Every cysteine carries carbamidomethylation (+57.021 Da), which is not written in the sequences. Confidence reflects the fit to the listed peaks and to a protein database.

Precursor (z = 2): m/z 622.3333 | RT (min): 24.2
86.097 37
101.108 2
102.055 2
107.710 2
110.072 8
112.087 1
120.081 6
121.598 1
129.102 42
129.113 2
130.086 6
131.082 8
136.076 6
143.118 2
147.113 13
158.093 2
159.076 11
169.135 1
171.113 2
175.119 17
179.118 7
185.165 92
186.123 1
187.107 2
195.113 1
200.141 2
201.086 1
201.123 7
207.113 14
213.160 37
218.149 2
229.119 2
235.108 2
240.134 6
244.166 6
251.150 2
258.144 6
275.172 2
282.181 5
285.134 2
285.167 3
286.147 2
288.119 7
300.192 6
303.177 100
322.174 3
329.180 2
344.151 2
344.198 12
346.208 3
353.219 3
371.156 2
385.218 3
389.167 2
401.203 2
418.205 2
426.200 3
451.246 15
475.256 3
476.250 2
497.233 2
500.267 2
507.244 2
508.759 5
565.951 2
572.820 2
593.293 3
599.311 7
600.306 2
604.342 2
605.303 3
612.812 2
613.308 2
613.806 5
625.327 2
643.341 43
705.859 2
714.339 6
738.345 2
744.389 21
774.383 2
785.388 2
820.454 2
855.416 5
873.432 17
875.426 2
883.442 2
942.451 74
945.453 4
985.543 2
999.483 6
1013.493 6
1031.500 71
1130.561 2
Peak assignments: a2 185.165, y10 1031.500, y6 643.341, y1-H2O 129.102, L/I immonium 86.097, b2 213.160, y7 744.389, y8 873.432, y1 147.113, internal SA 159.076, internal SA-CO 131.082, internal SAE 288.119, y2-NH3 201.123, y1-NH3 130.086, internal VSA 258.144, internal VSA-H2O 240.134, y10-H2O 1013.493, b3 300.192, y8-H2O 855.416, b3-H2O 282.181, internal PAEQ 426.200, y3 346.208, y6²⁺ 322.174, b4-H2O 353.219, y4 475.256, internal SAET 389.167, y2 218.149, E immonium 102.055, b5 500.267, y3-NH3 329.180, internal VS 187.107, y10-H2O²⁺ 507.244, y11 1130.561, K immonium 101.108, internal PAEQA 497.233, y2-H2O 200.141, y6-H2O 625.327, internal AE 201.086
Best match: LVSAETPAEQAK
Est. probability: 99%
Lower-ranked matches: none in contention
Modifications: none
Monoisotopic mass: 1242.6456 Da
Mass error: +5.2 ppm
Intensity explained: 56%
Backbone bonds with an ion: 10 of 11
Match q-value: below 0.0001
Protein match: Ubiquitin carboxyl-terminal hydrolase MINDY (100121364, A0A7M7G6Z6)
Residues: 300-311
Taxon: Nasonia vitripennis
Neutral mass: 1242.652 Da

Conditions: The sample is from Nasonia vitripennis. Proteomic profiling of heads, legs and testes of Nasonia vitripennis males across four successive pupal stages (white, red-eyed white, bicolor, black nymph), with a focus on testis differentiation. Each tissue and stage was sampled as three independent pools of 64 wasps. Proteolysis: trypsin. MS instrument: Q Exactive HF.